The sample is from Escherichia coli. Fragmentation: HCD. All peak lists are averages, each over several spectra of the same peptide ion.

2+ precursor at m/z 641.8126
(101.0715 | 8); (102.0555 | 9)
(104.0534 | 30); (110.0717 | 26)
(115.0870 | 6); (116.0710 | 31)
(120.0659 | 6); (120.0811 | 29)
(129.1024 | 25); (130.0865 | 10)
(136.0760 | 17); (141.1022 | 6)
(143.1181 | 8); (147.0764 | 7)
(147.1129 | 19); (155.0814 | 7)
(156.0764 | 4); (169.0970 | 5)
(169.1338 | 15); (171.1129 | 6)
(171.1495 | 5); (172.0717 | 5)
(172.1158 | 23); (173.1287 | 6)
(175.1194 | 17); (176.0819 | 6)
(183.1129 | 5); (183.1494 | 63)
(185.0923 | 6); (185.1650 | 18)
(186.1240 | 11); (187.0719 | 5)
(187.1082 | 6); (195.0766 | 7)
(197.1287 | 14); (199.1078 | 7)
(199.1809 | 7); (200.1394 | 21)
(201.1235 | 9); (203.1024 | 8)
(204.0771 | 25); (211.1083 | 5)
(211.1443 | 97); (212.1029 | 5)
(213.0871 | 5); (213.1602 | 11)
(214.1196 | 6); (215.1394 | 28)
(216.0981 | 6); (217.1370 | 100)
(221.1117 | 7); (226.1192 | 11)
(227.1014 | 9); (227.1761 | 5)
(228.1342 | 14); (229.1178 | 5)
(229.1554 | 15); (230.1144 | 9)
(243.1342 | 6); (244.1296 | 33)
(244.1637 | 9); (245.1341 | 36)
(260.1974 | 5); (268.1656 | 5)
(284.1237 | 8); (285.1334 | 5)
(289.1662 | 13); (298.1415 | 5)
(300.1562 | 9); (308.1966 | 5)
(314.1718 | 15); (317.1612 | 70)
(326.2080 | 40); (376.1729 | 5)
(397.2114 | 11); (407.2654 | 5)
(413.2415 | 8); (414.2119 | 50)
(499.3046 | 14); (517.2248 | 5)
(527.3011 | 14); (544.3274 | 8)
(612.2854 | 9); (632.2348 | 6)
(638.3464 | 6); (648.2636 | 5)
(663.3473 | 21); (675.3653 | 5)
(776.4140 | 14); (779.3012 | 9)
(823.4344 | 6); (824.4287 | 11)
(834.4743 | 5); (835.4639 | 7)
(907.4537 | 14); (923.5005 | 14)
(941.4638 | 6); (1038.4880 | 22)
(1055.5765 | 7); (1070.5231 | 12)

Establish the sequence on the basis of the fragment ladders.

Precursor: m/z 641.8126; charge: 2+; neutral mass: 1281.611 Da.

Start at 19.018 (water plus a proton) and follow the y series from the C-terminus:
y1 147.1129: +128.0951 = K
y2 260.1974: +113.0845 = L/I
y3 407.2654: +147.0680 = F
y4 544.3274: +137.0620 = H
y5 675.3653: +131.0379 = M
y6 776.4140: +101.0487 = T
y7 907.4537: +131.0397 = M
y8 1038.4880: +131.0343 = M
Intact peptide (MH+) less the final y ion: 244.13 = a gap that could be F + P, or L/I + M

b ions read from the N-terminal end; the starting point is a proton (1.007):
b2 245.1341: +244.1268 = a gap that could be F + P, or L/I + M
b3 376.1729: +131.0388 = M

Together the steps give [244.1268]MMTMHFLK, with each open stretch written as its mass. Leu and Ile weigh the same, so both are written L.

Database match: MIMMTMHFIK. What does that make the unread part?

244.1268 = MI (calculated 244.125)
Whole peptide: calculated 1281.611 Da, measured 1281.611.

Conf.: 99%
Annotation: imm. M at 104.0534, imm. H at 110.0717, imm. F at 120.0811, y1-H2O at 129.1024, y1-NH3 at 130.0865, y1 at 147.1129, a2 at 217.1370, b2 at 245.1341, y2 at 260.1974, b3 at 376.1729, y3 at 407.2654, internal-TMHF at 517.2248, y4-NH3 at 527.3011, y4 at 544.3274, y5 at 675.3653, y6 at 776.4140, y7 at 907.4537, y8 at 1038.4880